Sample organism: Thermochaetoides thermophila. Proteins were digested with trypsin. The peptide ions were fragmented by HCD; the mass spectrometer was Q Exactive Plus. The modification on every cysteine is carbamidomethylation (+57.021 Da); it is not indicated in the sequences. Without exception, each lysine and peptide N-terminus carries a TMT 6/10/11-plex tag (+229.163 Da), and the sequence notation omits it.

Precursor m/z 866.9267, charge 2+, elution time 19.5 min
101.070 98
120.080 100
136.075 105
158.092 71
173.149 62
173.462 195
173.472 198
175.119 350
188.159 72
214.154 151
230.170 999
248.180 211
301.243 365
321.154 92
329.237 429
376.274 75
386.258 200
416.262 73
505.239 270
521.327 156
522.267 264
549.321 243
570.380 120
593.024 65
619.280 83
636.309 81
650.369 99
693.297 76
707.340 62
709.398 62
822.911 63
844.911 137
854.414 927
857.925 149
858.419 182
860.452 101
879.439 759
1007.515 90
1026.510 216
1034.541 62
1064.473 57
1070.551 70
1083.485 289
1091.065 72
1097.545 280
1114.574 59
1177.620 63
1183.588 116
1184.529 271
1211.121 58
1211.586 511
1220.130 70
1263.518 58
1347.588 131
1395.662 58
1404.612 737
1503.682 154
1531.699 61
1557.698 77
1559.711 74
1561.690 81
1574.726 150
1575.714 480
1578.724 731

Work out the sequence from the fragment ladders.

Precursor at m/z 866.9267 and 2+, hence neutral mass 1731.839 Da.

y series, read from the C-terminus, starting from water plus a proton (19.018):
y1 175.119: +156.101 = R
y? 522.267: +347.148 = a gap, not read here
y? 636.309: +114.042 = N
y? 707.340: +71.031 = A
y? 854.414: +147.074 = F
y? 1083.485: +229.071 = a gap that fits D + N (order open)
y? 1184.529: +101.044 = T
y? 1347.588: +163.059 = Y
y? 1404.612: +57.024 = G
How far from the last y ion to MH+? 328.23 = V with the terminal +229.16

b-ion series, N-terminus onward, starting at 1.007 (a proton):
b1 329.237: +328.230 = V with the terminal +229.16
b2 386.258: +57.021 = G
b3 549.321: +163.063 = Y
b4 650.369: +101.048 = T
b? 879.439: +229.070 = a gap that fits D + N (order open)
b? 1026.510: +147.071 = F
b? 1097.545: +71.035 = A
b? 1211.586: +114.041 = N
b? 1395.662: +184.076 = a gap that fits P + S (order open)
Gap from the last b ion to MH+ - H2O: 319.17 = a gap that fits R + Y (order open)

Given the precursor mass, the b ion at 1395.662 and the y ion at 175.119 break bonds that are 163.07 apart: Y

So far the sequence reads VGYT{229.070}FAN{184.076}YR, with masses in place of the unread parts.

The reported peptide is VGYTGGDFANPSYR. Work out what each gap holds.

229.070: GGD, 229.070 by calculation
184.076: PS, 184.085 by calculation
The whole peptide comes to 1731.842 Da, against 1731.839 measured.

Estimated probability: 0.99
Explained peaks: immonium F at 120.08; immonium Y at 136.08; y1-NH3 at 158.09; y1 at 175.12; whole tag at 230.17; a1 at 301.24; y2-NH3 at 321.15; b1 at 329.24; b2 at 386.26; y4-NH3 at 505.24; a3 at 521.33; y4 at 522.27; b3 at 549.32; y5-NH3 at 619.28; y5 at 636.31; b4 at 650.37; y6 at 707.34; y7 at 854.41; precursor-H2O²⁺ at 857.93; precursor-NH3²⁺ at 858.42; b7 at 879.44; b8 at 1026.51; y10 at 1083.49; b9 at 1097.55; a10 at 1183.59; y11 at 1184.53; b10 at 1211.59; y12 at 1347.59; b12 at 1395.66; y13 at 1404.61